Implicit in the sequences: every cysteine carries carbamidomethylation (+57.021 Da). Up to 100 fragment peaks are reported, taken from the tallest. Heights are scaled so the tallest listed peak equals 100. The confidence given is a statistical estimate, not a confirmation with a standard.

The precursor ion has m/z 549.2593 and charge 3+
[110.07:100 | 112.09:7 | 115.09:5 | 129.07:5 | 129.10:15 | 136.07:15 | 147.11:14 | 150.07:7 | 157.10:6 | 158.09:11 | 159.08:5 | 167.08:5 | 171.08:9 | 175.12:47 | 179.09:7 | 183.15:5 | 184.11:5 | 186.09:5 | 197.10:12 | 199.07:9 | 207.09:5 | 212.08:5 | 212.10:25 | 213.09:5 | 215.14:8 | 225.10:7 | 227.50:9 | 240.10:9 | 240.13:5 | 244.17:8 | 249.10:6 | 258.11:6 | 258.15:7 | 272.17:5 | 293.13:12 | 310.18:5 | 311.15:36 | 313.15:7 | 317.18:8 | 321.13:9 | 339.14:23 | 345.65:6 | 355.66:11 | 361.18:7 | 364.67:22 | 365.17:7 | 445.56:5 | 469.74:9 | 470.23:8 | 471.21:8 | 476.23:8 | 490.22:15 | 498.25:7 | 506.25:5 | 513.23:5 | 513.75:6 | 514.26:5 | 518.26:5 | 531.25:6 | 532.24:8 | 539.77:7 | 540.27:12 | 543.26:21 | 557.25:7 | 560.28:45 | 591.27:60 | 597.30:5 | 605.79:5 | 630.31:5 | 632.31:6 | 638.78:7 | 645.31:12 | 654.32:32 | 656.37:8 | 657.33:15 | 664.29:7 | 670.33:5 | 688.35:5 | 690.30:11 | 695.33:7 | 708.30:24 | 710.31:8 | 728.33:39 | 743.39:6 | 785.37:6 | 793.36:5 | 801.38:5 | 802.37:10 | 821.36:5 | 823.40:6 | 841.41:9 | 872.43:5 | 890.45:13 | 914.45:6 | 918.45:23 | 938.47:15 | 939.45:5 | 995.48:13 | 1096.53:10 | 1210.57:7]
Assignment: GGSHPNTGPLHTEADR
Chance of being right: 99%
Other contenders: -
Mods: none
Formula: C67H104N24O25
Error: -2.7 ppm
Intensity explained: 59%
Backbone bonds with an ion: 11 of 15
Protein: Pleckstrin homology domain containing A5 (PLEKHA5, A0A3Q1MKS3)
Peak annotations: 110.07 = imm. H; 112.09 = imm. R-NH3; 158.09 = y(1)-NH3; 159.08 = int TG; 175.12 = y(1); 197.10 = int SH-CO; 207.09 = int SH-H2O; 212.10 = int PN; 225.10 = int SH; 311.15 = a(4); 313.15 = int PNT; 321.13 = b(4)-H2O; 339.14 = b(4); 345.65 = b(8)-H2O++; 355.66 = y(6)-H2O++; 361.18 = y(3); 364.67 = y(6)++; 469.74 = y(8)++; 490.22 = y(4); 498.25 = y(9)++; 539.77 = y(10)-H2O++; 543.26 = precursor-H2O+++; 591.27 = y(5); 605.79 = y(11)++; 645.31 = y(12)-H2O++; 654.32 = y(12)++; 690.30 = b(8)-H2O; 708.30 = b(8); 710.31 = y(6)-H2O; 728.33 = y(6); 823.40 = y(7)-H2O; 841.41 = y(7); 890.45 = a(10); 918.45 = b(10); 938.47 = y(8); 995.48 = y(9); 1096.53 = y(10); 1210.57 = y(11)

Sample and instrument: Organism of origin: Bos taurus. Sample conditions: strain: Holstein; material: rumen epithelium. Peptides were generated by digestion with trypsin. Instrument: Q Exactive HF, HCD.